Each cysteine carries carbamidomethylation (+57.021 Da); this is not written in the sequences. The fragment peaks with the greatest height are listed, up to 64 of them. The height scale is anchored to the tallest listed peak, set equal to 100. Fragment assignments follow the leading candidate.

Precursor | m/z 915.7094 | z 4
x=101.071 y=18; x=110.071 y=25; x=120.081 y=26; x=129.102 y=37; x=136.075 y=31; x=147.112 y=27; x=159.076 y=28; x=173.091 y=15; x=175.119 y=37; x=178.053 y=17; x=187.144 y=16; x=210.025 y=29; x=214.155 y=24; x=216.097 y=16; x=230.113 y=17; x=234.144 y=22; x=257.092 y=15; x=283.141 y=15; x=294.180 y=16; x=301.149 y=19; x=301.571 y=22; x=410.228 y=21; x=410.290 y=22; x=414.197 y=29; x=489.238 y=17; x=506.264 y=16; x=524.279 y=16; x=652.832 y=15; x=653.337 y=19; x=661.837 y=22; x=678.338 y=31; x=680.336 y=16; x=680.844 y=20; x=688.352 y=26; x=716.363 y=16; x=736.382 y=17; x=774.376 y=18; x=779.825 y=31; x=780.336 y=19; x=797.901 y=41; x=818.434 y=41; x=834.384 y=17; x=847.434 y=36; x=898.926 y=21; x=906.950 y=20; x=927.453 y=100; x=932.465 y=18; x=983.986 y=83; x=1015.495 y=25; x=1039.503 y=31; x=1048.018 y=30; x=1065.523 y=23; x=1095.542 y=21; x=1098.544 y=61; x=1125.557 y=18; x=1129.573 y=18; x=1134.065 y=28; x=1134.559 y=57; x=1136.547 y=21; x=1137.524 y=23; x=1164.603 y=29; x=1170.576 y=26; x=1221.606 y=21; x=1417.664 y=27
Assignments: 101.071: immonium Q, 110.071: immonium H, 129.102: y1-H2O+, 136.075: immonium Y, 147.112: y1+, 159.076: int. GT, 173.091: y3-NH3++, 216.097: int. SQ, 230.113: int. TQ, 234.144: y2+, 283.141: int. ATQ-H2O, 301.149: int. ATQ, 489.238: y5-NH3+, 506.264: y5+, 652.832: b15-H2O++, 653.337: b15-H2O++ isotope, 661.837: b15++, 678.338: y7+, 680.844: y13++, 688.352: b16-H2O++, 716.363: y14++, 797.901: y15++, 847.434: b19++, 927.453: y17++, 983.986: b21++, 1039.503: y19-NH3++, 1048.018: y19++, 1065.523: b12+, 1098.544: y20++, 1125.557: y21-NH3++, 1129.573: y34+++, 1134.065: y21++, 1134.559: y21++ isotope, 1164.603: b13+, 1170.576: b25-NH3++, 1221.606: b14+
Candidate: GDTVLIHAGGSGVGTAATQLCVYAGCRPIVTAGSQSK
Est. probability: 98%
Modified residues: only the fixed ones | Elemental formula: C154H255N47O52S2 | Calculated monoisotopic mass: 3658.8196 Da | Precursor mass error: -3.0 ppm | Bonds covered: 18 of 36 | Order taken from the database: G1-T3, V4-G12, G25-V30, T31-A32, G33-Q35

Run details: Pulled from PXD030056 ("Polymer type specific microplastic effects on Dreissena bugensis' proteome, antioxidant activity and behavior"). Sampled organism(s): Dreissena rostriformis bugensis. Sample details: material: digestive gland. The digestion used trypsin. The instrument used was Q Exactive HF-X.